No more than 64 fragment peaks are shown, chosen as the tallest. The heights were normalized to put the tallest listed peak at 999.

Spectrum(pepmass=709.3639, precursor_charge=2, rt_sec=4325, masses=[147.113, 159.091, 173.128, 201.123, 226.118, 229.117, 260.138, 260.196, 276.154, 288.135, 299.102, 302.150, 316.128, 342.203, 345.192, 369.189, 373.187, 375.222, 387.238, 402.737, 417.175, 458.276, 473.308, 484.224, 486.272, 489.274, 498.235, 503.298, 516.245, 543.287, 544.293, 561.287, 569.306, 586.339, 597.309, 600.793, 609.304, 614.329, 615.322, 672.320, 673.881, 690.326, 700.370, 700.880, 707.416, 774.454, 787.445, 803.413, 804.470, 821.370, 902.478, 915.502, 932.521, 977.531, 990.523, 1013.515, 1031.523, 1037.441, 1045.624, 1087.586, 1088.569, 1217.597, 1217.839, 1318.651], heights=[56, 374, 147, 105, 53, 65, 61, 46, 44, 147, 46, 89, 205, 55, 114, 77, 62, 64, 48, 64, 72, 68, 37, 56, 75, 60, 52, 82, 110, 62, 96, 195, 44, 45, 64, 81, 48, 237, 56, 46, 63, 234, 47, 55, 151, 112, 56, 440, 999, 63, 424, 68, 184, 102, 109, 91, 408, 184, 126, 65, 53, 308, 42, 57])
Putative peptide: VTWEVLEGEVEK, 0.99
Mods: none
Intensity explained: 50%
Cleavages seen: 10 of 11
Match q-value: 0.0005
Source protein: Lupus La protein (SSB, P05455)
Residues: 301-312
Protein's organism: Homo sapiens
Termini: one end was not made by the enzyme
Ion assignments:
y1 +K 147.11
y2 +E 276.15
y3 +V 375.22
y5 +GE 561.29
y6 +E 690.33
y7 +L 803.41
y8 +V 902.48
y9 +E 1031.52
y10 +W 1217.60
y10^2 609.30
y11 +T 1318.65
b2 +VT 201.12
b4 +WE 516.25
y6-H2O 672.32
y9-H2O 1013.52
y10-NH3^2 600.79
b3-H2O 369.19
b4-H2O 498.24
a2 173.13
int. EV 229.12
int. TW-CO 260.14
int. TW 288.14
int. WE 316.13
int. EVL 342.20
int. TWE 417.18
imm. W 159.09

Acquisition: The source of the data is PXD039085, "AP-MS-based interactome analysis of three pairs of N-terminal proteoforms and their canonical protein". Taxonomy: Homo sapiens. Sample conditions: strain: HEK293T; material: cells (anti-FLAG pull-down from lysate); treatment: bait PAIP1-FLAG canonical (full-length). The protease here was trypsin. Fragment spectra were generated by HCD and measured on Q Exactive HF.